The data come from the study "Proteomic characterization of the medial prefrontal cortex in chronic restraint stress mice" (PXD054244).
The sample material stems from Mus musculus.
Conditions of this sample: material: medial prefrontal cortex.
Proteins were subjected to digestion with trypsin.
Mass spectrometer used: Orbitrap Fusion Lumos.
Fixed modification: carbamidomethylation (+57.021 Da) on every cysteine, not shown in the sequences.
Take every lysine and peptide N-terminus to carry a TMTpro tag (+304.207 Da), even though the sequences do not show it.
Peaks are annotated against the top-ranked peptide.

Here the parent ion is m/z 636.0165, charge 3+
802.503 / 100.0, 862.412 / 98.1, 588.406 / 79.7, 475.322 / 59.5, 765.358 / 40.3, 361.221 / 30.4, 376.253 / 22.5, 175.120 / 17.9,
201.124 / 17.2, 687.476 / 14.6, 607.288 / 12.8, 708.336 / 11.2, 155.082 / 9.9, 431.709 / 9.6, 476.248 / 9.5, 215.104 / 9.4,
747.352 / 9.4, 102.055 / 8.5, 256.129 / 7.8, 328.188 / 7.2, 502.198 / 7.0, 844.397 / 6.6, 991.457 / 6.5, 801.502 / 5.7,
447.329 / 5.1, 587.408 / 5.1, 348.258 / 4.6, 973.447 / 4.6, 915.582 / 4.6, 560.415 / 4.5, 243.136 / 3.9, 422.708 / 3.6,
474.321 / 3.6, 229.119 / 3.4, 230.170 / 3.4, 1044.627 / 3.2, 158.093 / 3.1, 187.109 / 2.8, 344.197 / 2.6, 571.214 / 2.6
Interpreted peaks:
y1: 175.120
y3: 361.221
y4: 476.248
y5: 607.288
y6: 708.336
y7: 765.358
y8: 862.412
y8++: 431.709
y9: 991.457
b1: 376.253
b2: 475.322
b3: 588.406
b4: 687.476
b5: 802.503
b6: 915.582
b7: 1044.627
y1-NH3: 158.093
y3-NH3: 344.197
y7-H2O: 747.352
y8-H2O: 844.397
y8-H2O++: 422.708
y9-H2O: 973.447
a1: 348.258
a2: 447.329
a3: 560.415
internal PG: 155.082
internal SV: 187.109
internal DL-CO: 201.124
internal VD: 215.104
internal DL: 229.119
internal LE: 243.136
internal PGT: 256.129
internal LVD: 328.188
internal PGTMD: 502.198
E immonium: 102.055
Interpretation: AVLVDLEPGTMDSVR 99%
Monoisotopic mass: 1905.0202 Da
Precursor error: +3.9 ppm
Backbone bonds with an ion: 13 of 14
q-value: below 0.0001
Order not fixed by the main ion series: S13-V14